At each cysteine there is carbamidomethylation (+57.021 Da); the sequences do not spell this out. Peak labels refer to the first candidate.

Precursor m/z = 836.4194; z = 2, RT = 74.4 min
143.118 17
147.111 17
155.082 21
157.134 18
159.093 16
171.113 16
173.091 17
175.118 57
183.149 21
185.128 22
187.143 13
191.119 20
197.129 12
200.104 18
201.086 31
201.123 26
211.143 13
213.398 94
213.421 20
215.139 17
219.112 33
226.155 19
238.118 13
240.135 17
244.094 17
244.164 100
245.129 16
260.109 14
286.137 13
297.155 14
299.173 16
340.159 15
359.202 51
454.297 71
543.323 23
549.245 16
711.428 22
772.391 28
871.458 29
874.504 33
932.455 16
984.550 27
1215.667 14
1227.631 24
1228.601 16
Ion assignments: 175.118 -> y1; 359.202 -> y3; 543.323 -> y5; 772.391 -> y7; 871.458 -> y8; 984.550 -> y9; 1227.631 -> y11; 201.086 -> b2; 173.091 -> a2
Top candidate: EAMLDQIVNDALPSR [0.99]
Mods: none | Chemical formula: C70H118N20O25S | Error: -3.3 ppm | Explained intensity: 25% | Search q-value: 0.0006 | Observed mass: 1670.824 Da | Order not fixed by the main ion series: E1-A2, M3-L4, D5-Q6, N9-D10, A11-L12, P13-S14

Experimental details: Taxonomy: Mycobacterium tuberculosis. Proteins were proteolysed with trypsin. Instrument: Q Exactive.